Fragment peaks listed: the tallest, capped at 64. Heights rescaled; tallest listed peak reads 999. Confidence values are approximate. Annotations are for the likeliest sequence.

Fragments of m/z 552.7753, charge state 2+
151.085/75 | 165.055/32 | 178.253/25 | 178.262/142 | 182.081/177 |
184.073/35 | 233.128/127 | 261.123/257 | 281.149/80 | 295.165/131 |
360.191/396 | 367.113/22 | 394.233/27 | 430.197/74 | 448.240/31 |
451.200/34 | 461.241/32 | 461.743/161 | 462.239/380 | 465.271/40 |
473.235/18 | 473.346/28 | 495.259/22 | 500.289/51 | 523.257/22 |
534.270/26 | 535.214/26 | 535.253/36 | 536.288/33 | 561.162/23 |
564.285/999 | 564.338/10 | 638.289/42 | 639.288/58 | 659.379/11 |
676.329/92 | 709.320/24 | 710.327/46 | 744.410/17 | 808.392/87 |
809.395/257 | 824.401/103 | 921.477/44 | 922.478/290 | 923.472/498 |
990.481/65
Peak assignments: 182.081 y1, 281.149 y2, 261.123 b2, 564.285 b5, 824.401 b7, 923.472 b8, 523.257 y4-H2O, 500.289 b5-CH4SO, 536.288 a5, 360.191 int VPY, 451.200 int M(+15.99)FGV
Putative peptide: IM(+15.99)FGVPYVY
Estimated confidence: 0.99
Precursor error: -0.1 ppm
Explained intensity: 51%
Bonds covered: 4 of 8
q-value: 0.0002
From protein: General transcription and DNA repair factor IIH helicase subunit XPD (ERCC2, P18074)
Protein positions: 619-627
Organism: Homo sapiens

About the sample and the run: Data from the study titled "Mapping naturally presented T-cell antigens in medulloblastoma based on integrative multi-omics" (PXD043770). Organism(s): Homo sapiens. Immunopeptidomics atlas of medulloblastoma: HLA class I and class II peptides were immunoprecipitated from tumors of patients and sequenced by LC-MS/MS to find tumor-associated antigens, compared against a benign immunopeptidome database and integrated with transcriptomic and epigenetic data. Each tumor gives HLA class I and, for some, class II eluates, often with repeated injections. Protease digestion: not performed. These are CID spectra acquired on Orbitrap Fusion Lumos.